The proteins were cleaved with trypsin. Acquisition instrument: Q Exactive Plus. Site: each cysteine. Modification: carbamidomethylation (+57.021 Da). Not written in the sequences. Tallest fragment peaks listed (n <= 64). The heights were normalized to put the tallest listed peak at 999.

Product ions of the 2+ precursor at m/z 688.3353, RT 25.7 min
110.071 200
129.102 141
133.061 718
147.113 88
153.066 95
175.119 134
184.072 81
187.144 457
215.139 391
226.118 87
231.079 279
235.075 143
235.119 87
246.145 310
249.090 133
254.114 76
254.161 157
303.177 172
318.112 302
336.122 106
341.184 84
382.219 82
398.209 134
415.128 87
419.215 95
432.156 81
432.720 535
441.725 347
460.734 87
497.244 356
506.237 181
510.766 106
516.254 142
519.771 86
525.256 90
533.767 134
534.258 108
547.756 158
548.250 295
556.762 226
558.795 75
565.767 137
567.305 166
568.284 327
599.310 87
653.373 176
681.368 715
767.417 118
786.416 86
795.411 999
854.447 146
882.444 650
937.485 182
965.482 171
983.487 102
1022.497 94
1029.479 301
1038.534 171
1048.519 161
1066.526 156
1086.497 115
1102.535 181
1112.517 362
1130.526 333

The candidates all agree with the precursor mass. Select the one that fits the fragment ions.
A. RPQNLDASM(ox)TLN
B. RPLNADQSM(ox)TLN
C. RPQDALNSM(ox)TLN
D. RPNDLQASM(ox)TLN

C, peptide RPQDALNSM(ox)TLN.

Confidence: 99%
Labelled peaks: 133.061 y1 | 187.144 internal TL-CO | 215.139 internal TL | 226.118 internal PQ | 231.079 internal M(ox)T-H2O | 235.075 internal SM(ox) | 246.145 y2 | 249.090 internal M(ox)T | 254.161 b2 | 318.112 internal SM(ox)T-H2O | 336.122 internal SM(ox)T | 341.184 b6++ | 382.219 b3 | 398.209 b7++ | 432.720 b8-H2O++ | 441.725 b8++ | 497.244 b4 | 506.237 b9-H2O++ | 556.762 b10-H2O++ | 565.767 b10++ | 568.284 b5 | 653.373 a6 | 681.368 b6 | 767.417 a7 | 795.411 b7 | 854.447 a8 | 882.444 b8 | 965.482 b9-CH4SO | 1029.479 b9 | 1066.526 b10-CH4SO | 1102.535 a10 | 1112.517 b10-H2O | 1130.526 b10